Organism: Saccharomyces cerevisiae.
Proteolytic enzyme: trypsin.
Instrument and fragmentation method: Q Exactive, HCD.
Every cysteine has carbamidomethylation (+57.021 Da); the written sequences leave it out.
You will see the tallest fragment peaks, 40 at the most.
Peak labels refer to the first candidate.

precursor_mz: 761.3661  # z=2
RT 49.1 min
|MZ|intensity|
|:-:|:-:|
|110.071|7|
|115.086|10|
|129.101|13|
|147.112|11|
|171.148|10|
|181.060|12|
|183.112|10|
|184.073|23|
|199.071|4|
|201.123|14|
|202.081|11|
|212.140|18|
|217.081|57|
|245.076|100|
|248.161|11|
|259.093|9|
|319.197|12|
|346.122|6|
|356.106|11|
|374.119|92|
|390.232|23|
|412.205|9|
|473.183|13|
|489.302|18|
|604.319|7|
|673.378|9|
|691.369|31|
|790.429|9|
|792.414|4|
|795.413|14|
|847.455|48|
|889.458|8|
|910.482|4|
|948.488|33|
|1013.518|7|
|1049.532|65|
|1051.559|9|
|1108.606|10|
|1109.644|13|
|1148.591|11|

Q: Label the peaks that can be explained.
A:
* 147.112 = y1+
* 248.161 = y2+
* 319.197 = y3+
* 390.232 = y4+
* 489.302 = y5+
* 604.319 = y6+
* 691.369 = y7+
* 790.429 = y8+
* 847.455 = y9+
* 948.488 = y10+
* 1049.532 = y11+
* 245.076 = b2+
* 374.119 = b3+
* 473.183 = b4+
* 129.101 = y1-H2O+
* 356.106 = b3-H2O+
* 217.081 = a2+
* 346.122 = a3+
* 183.112 = int VT-H2O
* 201.123 = int VT
* 259.093 = int EE

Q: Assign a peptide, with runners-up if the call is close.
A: {"DEEVTTGVSDVAATK": "confident"}

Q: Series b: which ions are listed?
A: b2, b3 and b4.

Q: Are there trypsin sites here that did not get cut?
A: Count: 0.

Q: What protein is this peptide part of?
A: Ribosomal RNA-processing protein 12 (RRP12, Q12754), residues 1030 to 1044.

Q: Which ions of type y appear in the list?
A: y1, y2, y3, y4, y5, y6, y7, y8, y9, y10 and y11.